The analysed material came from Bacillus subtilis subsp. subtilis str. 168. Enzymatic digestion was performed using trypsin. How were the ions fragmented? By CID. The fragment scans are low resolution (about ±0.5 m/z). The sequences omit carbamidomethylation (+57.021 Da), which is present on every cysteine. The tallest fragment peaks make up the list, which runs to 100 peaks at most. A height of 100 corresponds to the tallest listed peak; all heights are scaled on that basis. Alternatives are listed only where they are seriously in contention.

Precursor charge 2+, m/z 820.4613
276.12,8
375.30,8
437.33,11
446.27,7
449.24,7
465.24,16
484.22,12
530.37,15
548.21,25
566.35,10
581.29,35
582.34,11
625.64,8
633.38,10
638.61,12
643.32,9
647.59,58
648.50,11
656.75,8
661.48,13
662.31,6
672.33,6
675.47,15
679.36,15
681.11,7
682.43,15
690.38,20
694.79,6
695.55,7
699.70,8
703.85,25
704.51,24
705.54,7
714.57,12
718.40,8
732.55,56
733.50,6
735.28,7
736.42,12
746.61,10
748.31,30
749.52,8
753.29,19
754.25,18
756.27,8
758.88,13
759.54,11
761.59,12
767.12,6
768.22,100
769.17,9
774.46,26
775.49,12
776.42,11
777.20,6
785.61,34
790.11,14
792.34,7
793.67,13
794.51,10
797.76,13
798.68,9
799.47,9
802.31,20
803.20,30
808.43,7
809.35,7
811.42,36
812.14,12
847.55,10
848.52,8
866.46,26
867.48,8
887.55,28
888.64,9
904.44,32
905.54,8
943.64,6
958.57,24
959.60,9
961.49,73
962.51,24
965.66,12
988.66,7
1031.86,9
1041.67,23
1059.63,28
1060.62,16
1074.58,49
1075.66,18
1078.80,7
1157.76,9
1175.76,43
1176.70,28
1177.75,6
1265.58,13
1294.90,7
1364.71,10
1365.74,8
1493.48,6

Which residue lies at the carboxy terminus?
The residue is serine (S).

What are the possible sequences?
LVDHPLVIATPHLGAS
Confidence: very high

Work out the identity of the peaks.
m/z 484.22: y5
m/z 581.29: y6
m/z 682.43: y7
m/z 753.29: y8
m/z 866.46: y9
m/z 965.66: y10
m/z 1175.76: y12
m/z 714.57: y14++
m/z 465.24: b4
m/z 675.47: b6
m/z 774.46: b7
m/z 887.55: b8
m/z 958.57: b9
m/z 1059.63: b10
m/z 647.59: b12++
m/z 732.55: b14++
m/z 768.22: b15++
m/z 1041.67: b10-H2O
m/z 437.33: a4
m/z 811.42: parent-H2O++
m/z 582.34: y6 M+1
m/z 775.49: b7 M+1
m/z 867.48: y9 M+1
m/z 888.64: b8 M+1
m/z 959.60: b9 M+1
m/z 1176.70: y12 M+1

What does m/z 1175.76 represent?
You are looking at y12 at m/z 1175.76, which corresponds to the last 12 residues (PLVIATPHLGAS), charge 1+.